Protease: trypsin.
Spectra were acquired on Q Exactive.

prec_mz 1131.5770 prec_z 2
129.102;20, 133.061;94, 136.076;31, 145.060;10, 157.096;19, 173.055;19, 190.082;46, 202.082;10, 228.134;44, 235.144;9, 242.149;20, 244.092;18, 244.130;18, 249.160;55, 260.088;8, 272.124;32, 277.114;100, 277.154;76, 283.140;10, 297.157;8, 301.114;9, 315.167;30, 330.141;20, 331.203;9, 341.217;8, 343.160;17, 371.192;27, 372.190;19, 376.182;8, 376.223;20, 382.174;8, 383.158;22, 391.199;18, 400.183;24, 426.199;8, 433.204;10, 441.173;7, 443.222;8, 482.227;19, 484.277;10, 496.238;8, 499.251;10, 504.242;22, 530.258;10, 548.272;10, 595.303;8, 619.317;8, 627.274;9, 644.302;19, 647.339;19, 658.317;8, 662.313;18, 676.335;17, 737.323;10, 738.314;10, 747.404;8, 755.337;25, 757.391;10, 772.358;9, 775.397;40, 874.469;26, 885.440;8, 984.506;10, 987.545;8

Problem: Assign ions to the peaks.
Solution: 133.061 [y1], 190.082 [y2], 277.114 [y3], 376.182 [y4], 433.204 [y5], 504.242 [y6], 277.154 [b2], 376.223 [b3], 619.317 [b5], 676.335 [b6], 775.397 [b7], 874.469 [b8], 987.545 [b9], 173.055 [y2-NH3], 260.088 [y3-NH3], 658.317 [b6-H2O], 757.391 [b7-H2O], 249.160 [a2], 747.404 [a7], 129.102 [int(GV-CO)], 145.060 [int(SG)], 157.096 [int(GV)], 202.082 [int(NS)], 228.134 [int(VQ)], 242.149 [int(IQ)], 244.092 [int(QD)], 244.130 [int(GVS)], 272.124 [int(DGV)], 297.157 [int(SNI-H2O)], 301.114 [int(QDG)], 315.167 [int(SNI)], 330.141 [int(QNS)], 341.217 [int(VIQ)], 343.160 [int(VQD)], 371.192 [int(DGVV)], 391.199 [int(YVQ)], 400.183 [int(VQDG)], 443.222 [int(IQNS)], 136.076 [imm. Y]

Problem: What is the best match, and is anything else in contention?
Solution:
1) LYVQDGVVIQNSQSNIAGVSGN [0.99]

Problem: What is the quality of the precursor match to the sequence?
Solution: The theoretical value, m/z 1131.5717, yields a relative error of +4.7 ppm.

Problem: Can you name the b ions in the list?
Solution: b2, b3, b5, b6, b7, b8 and b9.

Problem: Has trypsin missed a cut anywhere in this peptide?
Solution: No, none.

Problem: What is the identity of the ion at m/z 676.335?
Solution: m/z 676.335 is assigned as b6, that is, the first 6 residues (LYVQDG), charge 1+.